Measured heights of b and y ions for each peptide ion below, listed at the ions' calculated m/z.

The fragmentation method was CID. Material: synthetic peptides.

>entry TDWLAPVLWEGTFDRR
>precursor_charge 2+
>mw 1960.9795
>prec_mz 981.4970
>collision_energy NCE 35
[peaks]
peak 1787.875 / 1.0 = b15+
peak 1745.912 / 0.1 = y14+
peak 1631.774 / 1.4 = b14+
peak 1559.833 / 0.2 = y13+
peak 1516.747 / 0.3 = b13+
peak 1446.749 / 0.4 = y12+
peak 1375.712 / 1.7 = y11+
peak 1369.679 / 0.4 = b12+
peak 1278.659 / 0.2 = y10+
peak 1268.631 / 0.1 = b11+
peak 1211.609 / 2.1 = b10+
peak 1179.591 / 0.6 = y9+
peak 1082.567 / 0.8 = b9+
peak 1066.506 / 0.7 = y8+
peak 930.973 / 1.4 = y15++
peak 896.488 / 1.6 = b8+
peak 894.441 / 0.5 = b15++
peak 880.427 / 0.9 = y7+
peak 873.460 / 100.0 = y14++
peak 783.404 / 0.7 = b7+
peak 780.420 / 1.0 = y13++
peak 751.385 / 3.7 = y6+
peak 723.878 / 3.4 = y12++
peak 694.363 / 0.4 = y5+
peak 688.359 / 3.9 = y11++
peak 684.335 / 0.3 = b6+
peak 639.833 / 0.1 = y10++
peak 593.315 / 0.2 = y4+
peak 590.299 / 0.6 = y9++
peak 587.282 / 1.1 = b5+
peak 533.757 / 0.3 = y8++
peak 516.245 / 0.8 = b4+
peak 446.247 / 0.2 = y3+
peak 403.161 / 1.0 = b3+
peak 331.220 / 4.5 = y2+
//

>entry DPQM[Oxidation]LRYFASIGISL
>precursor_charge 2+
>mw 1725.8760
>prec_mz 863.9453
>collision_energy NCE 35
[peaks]
peak 1514.804 / 0.1 = y13+
peak 1508.757 / 2.5 = b13+
peak 1395.673 / 9.3 = b12+
peak 1386.745 / 0.8 = y12+
peak 1338.651 / 49.2 = b11+
peak 1239.710 / 1.7 = y11+
peak 1225.567 / 13.2 = b10+
peak 1138.535 / 25.5 = b9+
peak 1126.625 / 3.8 = y10+
peak 1067.498 / 12.9 = b8+
peak 970.524 / 2.3 = y9+
peak 920.429 / 4.6 = b7+
peak 807.461 / 6.7 = y8+
peak 806.432 / 5.6 = y14++
peak 798.398 / 42.3 = b14++
peak 757.905 / 7.1 = y13++
peak 757.366 / 7.1 = b6+
peak 754.882 / 41.7 = b13++
peak 698.340 / 100.0 = b12++
peak 669.829 / 7.8 = b11++
peak 620.358 / 0.3 = y11++
peak 613.287 / 7.2 = b10++
peak 601.265 / 2.1 = b5+
peak 589.356 / 7.5 = y6+
peak 569.771 / 1.9 = b9++
peak 534.253 / 0.8 = b8++
peak 502.324 / 4.8 = y5+
peak 488.181 / 1.1 = b4+
peak 389.239 / 7.5 = y4+
peak 341.146 / 0.3 = b3+
peak 332.218 / 1.0 = y3+
//

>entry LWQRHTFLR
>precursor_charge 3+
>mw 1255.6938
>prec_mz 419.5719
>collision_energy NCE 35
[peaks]
peak 969.505 / 0.1 = b7+
peak 957.538 / 0.1 = y7+
peak 829.479 / 0.1 = y6+
peak 721.389 / 2.3 = b5+
peak 673.378 / 1.8 = y5+
peak 584.330 / 0.8 = b4+
peak 572.312 / 60.5 = y8++
peak 541.798 / 2.9 = b8++
peak 536.319 / 12.9 = y4+
peak 485.256 / 1.6 = b7++
peak 479.272 / 100.0 = y7++
peak 435.271 / 8.9 = y3+
peak 428.229 / 0.4 = b3+
peak 415.243 / 2.5 = y6++
peak 411.722 / 6.1 = b6++
peak 361.198 / 11.8 = b5++
peak 337.193 / 1.7 = y5++
peak 300.171 / 9.0 = b2+
peak 292.669 / 1.3 = b4++
peak 288.203 / 3.1 = y2+
peak 268.663 / 2.0 = y4++
peak 218.139 / 0.4 = y3++
peak 175.119 / 2.4 = y1+
peak 144.605 / 0.1 = y2++
//

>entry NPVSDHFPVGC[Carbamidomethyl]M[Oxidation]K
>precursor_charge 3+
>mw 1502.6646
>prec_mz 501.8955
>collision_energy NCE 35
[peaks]
peak 993.479 / 0.4 = b9+
peak 894.410 / 0.1 = b8+
peak 854.390 / 2.7 = y7+
peak 797.358 / 23.5 = b7+
peak 707.321 / 71.4 = y6+
peak 695.318 / 13.8 = y12++
peak 679.287 / 2.5 = b12++
peak 650.289 / 27.0 = b6+
peak 646.792 / 71.5 = y11++
peak 610.269 / 18.6 = y5+
peak 605.769 / 1.5 = b11++
peak 597.258 / 100.0 = y10++
peak 553.742 / 15.6 = y9++
peak 513.230 / 2.3 = b5+
peak 511.200 / 57.0 = y4+
peak 497.243 / 0.5 = b9++
peak 496.228 / 36.6 = y8++
peak 454.179 / 2.9 = y3+
peak 447.709 / 9.1 = b8++
peak 427.699 / 28.1 = y7++
peak 399.182 / 38.9 = b7++
peak 398.203 / 4.7 = b4+
peak 354.164 / 65.2 = y6++
peak 325.648 / 8.4 = b6++
peak 311.171 / 15.1 = b3+
peak 305.638 / 1.0 = y5++
peak 294.148 / 10.3 = y2+
peak 256.104 / 6.5 = y4++
peak 227.593 / 0.7 = y3++
peak 212.103 / 8.4 = b2+
peak 147.113 / 0.6 = y1+
//

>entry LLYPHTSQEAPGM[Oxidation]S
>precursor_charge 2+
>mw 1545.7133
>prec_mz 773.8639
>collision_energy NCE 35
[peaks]
peak 1320.552 / 2.0 = y12+
peak 1294.643 / 1.0 = b12+
peak 1237.621 / 0.8 = b11+
peak 1157.489 / 13.5 = y11+
peak 1140.568 / 100.0 = b10+
peak 1069.531 / 13.4 = b9+
peak 1060.436 / 0.3 = y10+
peak 940.489 / 3.6 = b8+
peak 923.378 / 1.3 = y9+
peak 822.330 / 0.9 = y8+
peak 812.430 / 1.4 = b7+
peak 735.298 / 2.2 = y7+
peak 725.398 / 1.7 = b6+
peak 721.343 / 24.5 = b13++
peak 717.322 / 0.7 = y13++
peak 660.780 / 14.7 = y12++
peak 647.825 / 1.2 = b12++
peak 624.350 / 1.6 = b5+
peak 619.314 / 1.0 = b11++
peak 607.239 / 1.2 = y6+
peak 579.248 / 3.3 = y11++
peak 570.788 / 0.7 = b10++
peak 535.269 / 0.1 = b9++
peak 530.722 / 0.2 = y10++
peak 487.292 / 0.1 = b4+
peak 478.197 / 8.1 = y5+
peak 407.159 / 45.2 = y4+
peak 390.239 / 1.4 = b3+
peak 310.107 / 0.9 = y3+
peak 253.085 / 1.5 = y2+
peak 227.175 / 0.3 = b2+
//

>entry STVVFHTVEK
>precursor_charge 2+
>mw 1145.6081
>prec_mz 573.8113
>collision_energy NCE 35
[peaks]
peak 1059.583 / 0.2 = y9+
peak 1000.510 / 20.1 = b9+
peak 958.536 / 21.5 = y8+
peak 871.467 / 7.6 = b8+
peak 859.467 / 71.7 = y7+
peak 772.399 / 5.8 = b7+
peak 760.399 / 100.0 = y6+
peak 671.351 / 11.2 = b6+
peak 613.330 / 38.6 = y5+
peak 534.292 / 5.2 = b5+
peak 530.295 / 11.0 = y9++
peak 500.759 / 1.8 = b9++
peak 479.771 / 77.9 = y8++
peak 476.271 / 21.0 = y4+
peak 436.237 / 0.7 = b8++
peak 430.237 / 14.9 = y7++
peak 387.224 / 11.4 = b4+
peak 386.703 / 0.6 = b7++
peak 380.703 / 4.7 = y6++
peak 375.224 / 4.7 = y3+
peak 336.179 / 0.2 = b6++
peak 307.169 / 0.7 = y5++
peak 288.155 / 15.7 = b3+
peak 276.155 / 5.3 = y2+
peak 189.087 / 4.5 = b2+
//